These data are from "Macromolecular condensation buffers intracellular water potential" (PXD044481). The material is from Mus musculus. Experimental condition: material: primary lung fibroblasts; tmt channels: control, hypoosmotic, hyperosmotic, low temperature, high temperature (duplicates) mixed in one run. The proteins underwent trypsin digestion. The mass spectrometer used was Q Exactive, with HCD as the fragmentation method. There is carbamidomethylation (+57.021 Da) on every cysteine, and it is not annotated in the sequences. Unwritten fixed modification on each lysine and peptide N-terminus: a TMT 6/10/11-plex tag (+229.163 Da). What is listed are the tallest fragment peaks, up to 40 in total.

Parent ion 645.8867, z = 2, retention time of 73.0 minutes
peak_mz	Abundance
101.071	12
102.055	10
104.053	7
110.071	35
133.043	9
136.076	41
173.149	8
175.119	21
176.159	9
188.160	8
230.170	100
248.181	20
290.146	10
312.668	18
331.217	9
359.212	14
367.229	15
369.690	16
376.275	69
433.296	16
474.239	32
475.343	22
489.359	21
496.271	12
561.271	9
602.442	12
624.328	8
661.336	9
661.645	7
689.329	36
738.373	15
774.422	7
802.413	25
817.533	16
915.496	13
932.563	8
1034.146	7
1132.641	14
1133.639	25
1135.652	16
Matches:
* EDSQILK, 99%
Precursor error: -0.6 ppm; Intensity explained: 53%; Cleavages seen: 6 of 6; Protein: Structural maintenance of chromosomes flexible hinge domain-containing protein 1 (Smchd1, Q6P5D8); Protein positions: 913-919; Organism: Mus musculus; Precursor neutral mass: 1289.759 Da
Annotation: intact tag at 230.170, y1 at 376.275, b4 at 689.329, b2 at 474.239, b5 at 802.413, y2 at 489.359, y5 at 817.533, b1 at 359.212, b6 at 915.496, imm Q at 101.071, y3 at 602.442, imm E at 102.055, a1 at 331.217, b3 at 561.271, a4 at 661.336, y6 at 932.563, a5 at 774.422